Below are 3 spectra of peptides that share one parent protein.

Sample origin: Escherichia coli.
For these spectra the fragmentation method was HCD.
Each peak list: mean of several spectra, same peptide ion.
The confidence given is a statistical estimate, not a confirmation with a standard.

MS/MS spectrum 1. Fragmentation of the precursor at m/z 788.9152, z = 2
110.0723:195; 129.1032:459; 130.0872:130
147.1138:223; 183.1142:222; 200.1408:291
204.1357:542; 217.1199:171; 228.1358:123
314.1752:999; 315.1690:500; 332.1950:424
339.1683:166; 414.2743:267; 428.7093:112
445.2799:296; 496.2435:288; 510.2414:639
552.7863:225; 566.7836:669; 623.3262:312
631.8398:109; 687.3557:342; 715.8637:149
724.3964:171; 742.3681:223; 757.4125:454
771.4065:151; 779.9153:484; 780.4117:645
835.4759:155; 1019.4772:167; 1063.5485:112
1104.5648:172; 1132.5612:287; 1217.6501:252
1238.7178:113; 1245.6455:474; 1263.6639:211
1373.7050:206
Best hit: ERFATHGGYLLQGK
Chance of being right: 0.99
Annotation: 110.0723 -> Imm-H, 129.1032 -> y_1-H2O+, 130.0872 -> y_1-NH3+, 147.1138 -> y_1+, 204.1357 -> y_2+, 315.1690 -> y_3-NH3+, 332.1950 -> y_3+, 428.7093 -> b_8++, 445.2799 -> y_4+, 510.2414 -> b_9++, 566.7836 -> b_10++, 623.3262 -> b_11++, 687.3557 -> b_12++, 715.8637 -> b_13++, 724.3964 -> y_13++, 742.3681 -> b_6+, 779.9153 -> p-H2O++, 780.4117 -> p-NH3++, 835.4759 -> y_8+, 1019.4772 -> b_9+, 1104.5648 -> a_10+, 1132.5612 -> b_10+, 1217.6501 -> a_11+, 1245.6455 -> b_11+, 1373.7050 -> b_12+

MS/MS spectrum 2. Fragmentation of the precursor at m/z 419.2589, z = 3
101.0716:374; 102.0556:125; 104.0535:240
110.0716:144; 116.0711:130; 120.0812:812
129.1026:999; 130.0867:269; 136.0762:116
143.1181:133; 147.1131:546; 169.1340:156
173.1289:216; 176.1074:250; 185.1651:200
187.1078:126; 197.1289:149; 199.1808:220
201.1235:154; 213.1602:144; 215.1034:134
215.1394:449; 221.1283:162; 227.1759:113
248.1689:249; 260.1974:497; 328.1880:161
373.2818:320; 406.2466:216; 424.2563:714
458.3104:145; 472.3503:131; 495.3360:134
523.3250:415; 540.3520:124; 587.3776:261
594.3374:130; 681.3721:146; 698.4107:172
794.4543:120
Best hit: ELKAVQDVILK
Chance of being right: 0.99
Annotation: 101.0716 -> Imm-Q, 102.0556 -> a_1+, 129.1026 -> y_1-H2O+, 130.0867 -> y_1-NH3+, 147.1131 -> y_1+, 215.1394 -> a_2+, 260.1974 -> y_2+, 328.1880 -> int DVI, 373.2818 -> y_3+, 424.2563 -> b_4-H2O+, 472.3503 -> y_4+, 523.3250 -> b_5-H2O+, 587.3776 -> y_5+, 698.4107 -> y_6-NH3+

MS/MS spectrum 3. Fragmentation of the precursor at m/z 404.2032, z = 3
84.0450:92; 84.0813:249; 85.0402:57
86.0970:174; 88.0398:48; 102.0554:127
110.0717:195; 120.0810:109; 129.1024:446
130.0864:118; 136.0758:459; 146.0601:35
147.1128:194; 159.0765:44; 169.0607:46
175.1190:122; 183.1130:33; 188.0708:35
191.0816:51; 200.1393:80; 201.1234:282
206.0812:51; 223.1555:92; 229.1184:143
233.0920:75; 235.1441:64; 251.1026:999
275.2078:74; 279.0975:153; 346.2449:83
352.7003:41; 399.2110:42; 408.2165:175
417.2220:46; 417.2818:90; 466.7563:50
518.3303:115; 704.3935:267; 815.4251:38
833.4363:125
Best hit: DYVEGETAAKK
Chance of being right: 0.99
Annotation: 84.0450 -> Imm-E-H2O, 84.0813 -> Imm-K-NH3, 88.0398 -> a_1+, 102.0554 -> Imm-E, 129.1024 -> y_1-H2O+, 130.0864 -> y_1-NH3+, 136.0758 -> Imm-Y, 147.1128 -> y_1+, 200.1393 -> int AK, 201.1234 -> int VE-CO, 229.1184 -> int VE, 251.1026 -> a_2+, 275.2078 -> y_2+, 279.0975 -> b_2+, 346.2449 -> y_3+, 352.7003 -> y_7++, 408.2165 -> y_8-H2O++, 417.2220 -> y_8++, 417.2818 -> y_4+, 466.7563 -> y_9++, 518.3303 -> y_5+, 704.3935 -> y_7+, 815.4251 -> y_8-H2O+, 833.4363 -> y_8+

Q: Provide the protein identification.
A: Bifunctional aldehyde-alcohol dehydrogenase AdhE (adhE, P0A9Q7).

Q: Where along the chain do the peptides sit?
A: ERFATHGGYLLQGK (264-277), ELKAVQDVILK (278-288), DYVEGETAAKK (866-876).

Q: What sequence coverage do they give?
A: The peptides include 36 of the 891 residues of the protein (4%).